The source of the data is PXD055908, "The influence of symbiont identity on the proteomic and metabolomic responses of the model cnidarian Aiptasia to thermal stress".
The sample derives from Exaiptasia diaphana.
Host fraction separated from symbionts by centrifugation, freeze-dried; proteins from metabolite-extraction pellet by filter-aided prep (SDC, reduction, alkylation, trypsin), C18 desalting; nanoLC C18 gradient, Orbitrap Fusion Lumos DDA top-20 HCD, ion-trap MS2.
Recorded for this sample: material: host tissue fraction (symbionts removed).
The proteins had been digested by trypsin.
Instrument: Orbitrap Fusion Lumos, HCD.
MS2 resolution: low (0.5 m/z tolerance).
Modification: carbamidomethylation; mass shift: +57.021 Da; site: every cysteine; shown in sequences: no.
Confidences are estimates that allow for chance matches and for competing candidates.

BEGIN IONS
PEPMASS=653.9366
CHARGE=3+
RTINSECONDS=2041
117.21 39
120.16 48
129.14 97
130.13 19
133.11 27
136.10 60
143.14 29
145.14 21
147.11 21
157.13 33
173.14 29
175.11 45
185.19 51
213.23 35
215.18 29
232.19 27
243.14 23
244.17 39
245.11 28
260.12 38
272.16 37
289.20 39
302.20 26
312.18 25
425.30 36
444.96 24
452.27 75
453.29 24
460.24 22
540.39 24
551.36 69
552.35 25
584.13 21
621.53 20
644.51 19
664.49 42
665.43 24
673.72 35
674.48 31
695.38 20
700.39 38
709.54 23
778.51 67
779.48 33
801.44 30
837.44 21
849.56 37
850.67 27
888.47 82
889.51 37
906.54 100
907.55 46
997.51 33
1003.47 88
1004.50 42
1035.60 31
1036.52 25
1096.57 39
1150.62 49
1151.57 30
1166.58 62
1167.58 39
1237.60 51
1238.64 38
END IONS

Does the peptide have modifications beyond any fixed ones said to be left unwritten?
None.

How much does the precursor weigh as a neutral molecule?
Neutral mass: 1958.788 Da; formula: (m/z − 1.00728) × 3.

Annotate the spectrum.
y1 175.11 | y2 312.18 | y3 425.30 | y3²⁺ 213.23 | y4 540.39 | y5 700.39 | y6 801.44 | y7 888.47 | y7²⁺ 444.96 | y8 1003.47 | y9 1166.58 | y9²⁺ 584.13 | y10 1237.60 | b2 260.12 | y1-H2O 157.13 | b2-NH3 243.14 | a2 232.19 | a3 289.20 | a7 695.38 | imm(F) 120.16 | imm(Y) 136.10 | y7 M+1 889.51 | y8 M+1 1004.50 | y9 M+1 1167.58 | y10 M+1 1238.64

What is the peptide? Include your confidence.
VCGSDGFAYDSTCDLHR, very high

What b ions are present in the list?
b2.

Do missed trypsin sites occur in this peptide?
Zero.

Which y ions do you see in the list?
y1, y2, y3, y4, y5, y6, y7, y8, y9 and y10.

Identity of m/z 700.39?
m/z 700.39 corresponds to y5, i.e. the last 5 residues (CDLHR), charge 1+.